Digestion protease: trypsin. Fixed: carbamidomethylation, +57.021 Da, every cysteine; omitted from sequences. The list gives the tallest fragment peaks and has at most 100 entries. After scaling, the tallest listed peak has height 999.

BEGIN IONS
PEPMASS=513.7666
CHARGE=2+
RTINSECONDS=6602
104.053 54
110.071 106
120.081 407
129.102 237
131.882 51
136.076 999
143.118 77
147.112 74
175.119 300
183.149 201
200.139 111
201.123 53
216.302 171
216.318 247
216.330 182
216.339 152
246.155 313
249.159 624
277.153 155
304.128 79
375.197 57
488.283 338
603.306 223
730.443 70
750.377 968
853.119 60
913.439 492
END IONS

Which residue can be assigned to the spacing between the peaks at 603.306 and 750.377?
That is a gap of 147.071, so it matches phenylalanine (F) (residue mass 147.068).

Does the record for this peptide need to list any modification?
None.

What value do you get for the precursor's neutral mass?
It is 1025.519 Da, since (m/z − 1.00728) × 2 gives that value.

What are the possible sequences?
IYFDLEAR (very strong)

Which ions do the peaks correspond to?
120.08 -> immonium F | 136.08 -> immonium Y | 175.12 -> y1 | 246.16 -> y2 | 249.16 -> a2 | 277.15 -> b2 | 375.20 -> y3 | 488.28 -> y4 | 603.31 -> y5 | 750.38 -> y6 | 913.44 -> y7

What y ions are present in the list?
y1, y2, y3, y4, y5, y6 and y7.

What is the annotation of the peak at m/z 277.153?
Identity of m/z 277.153: b2 - the first 2 residues (IY), charge 1+.

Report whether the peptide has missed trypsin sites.
It has none.